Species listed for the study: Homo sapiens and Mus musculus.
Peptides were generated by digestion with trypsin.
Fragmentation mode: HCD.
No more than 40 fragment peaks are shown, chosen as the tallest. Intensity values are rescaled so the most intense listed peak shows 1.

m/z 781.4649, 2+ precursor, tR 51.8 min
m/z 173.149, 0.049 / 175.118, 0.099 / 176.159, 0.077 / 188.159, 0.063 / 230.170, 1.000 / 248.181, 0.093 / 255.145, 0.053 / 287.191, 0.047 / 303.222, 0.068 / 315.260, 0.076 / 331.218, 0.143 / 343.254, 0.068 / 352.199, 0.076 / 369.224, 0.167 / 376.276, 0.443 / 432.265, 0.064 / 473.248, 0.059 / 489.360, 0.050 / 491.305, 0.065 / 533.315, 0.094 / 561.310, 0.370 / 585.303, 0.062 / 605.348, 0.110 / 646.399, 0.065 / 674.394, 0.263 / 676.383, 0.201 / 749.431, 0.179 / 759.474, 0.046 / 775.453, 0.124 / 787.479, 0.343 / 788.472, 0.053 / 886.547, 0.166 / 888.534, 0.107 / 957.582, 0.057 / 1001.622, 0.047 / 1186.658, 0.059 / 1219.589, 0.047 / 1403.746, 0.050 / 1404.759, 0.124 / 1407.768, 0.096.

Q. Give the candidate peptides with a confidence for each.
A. (+229.16)-TTEILVANDK(+229.16) (99%)

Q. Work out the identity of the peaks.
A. whole tag (230.170); a1 (303.222); b1 (331.218); y1 (376.276); b2 (432.265); y2 (491.305); a3 (533.315); b3 (561.310); y3 (605.348); a4 (646.399); b4 (674.394); y4 (676.383); y5 (775.453); b5 (787.479); b6 (886.547); y6 (888.534); b7 (957.582); y7 (1001.622); b9 (1186.658)